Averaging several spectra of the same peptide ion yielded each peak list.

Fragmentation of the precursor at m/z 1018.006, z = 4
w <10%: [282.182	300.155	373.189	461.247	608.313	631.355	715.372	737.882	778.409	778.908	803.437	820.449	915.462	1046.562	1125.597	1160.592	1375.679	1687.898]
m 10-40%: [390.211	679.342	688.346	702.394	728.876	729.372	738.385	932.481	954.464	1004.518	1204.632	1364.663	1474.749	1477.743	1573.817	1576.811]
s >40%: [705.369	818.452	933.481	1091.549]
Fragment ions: y3 at 390.211; y4 at 461.247; y5 at 608.313; y6 at 705.369; y7 at 818.452; y8 at 933.481; y9 at 1004.518; y10 at 1091.549; y11 at 1204.632; y12 at 1364.663; y13 at 1477.743; y14 at 1576.811; b19+++ at 688.346; y8-H2O at 915.462; internal-ADL at 300.155; internal-VLC(cam) at 373.189
First choice: DTGVC(cam)AASVRKFN(deam)QLATEIDN(deam)TVVLC(cam)ISADLPFAQSR - good
Chemical formula: C174H282N48O60S2 | Backbone bonds with an ion: 13 of 36 | From protein: Thiol peroxidase (tpx, P0A862) | Location: 57-93 | Residues whose order the peaks leave open: D1-I19, D20-V23, Q35-R37

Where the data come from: The sample analysed here came from Escherichia coli. Acquired with HCD fragmentation.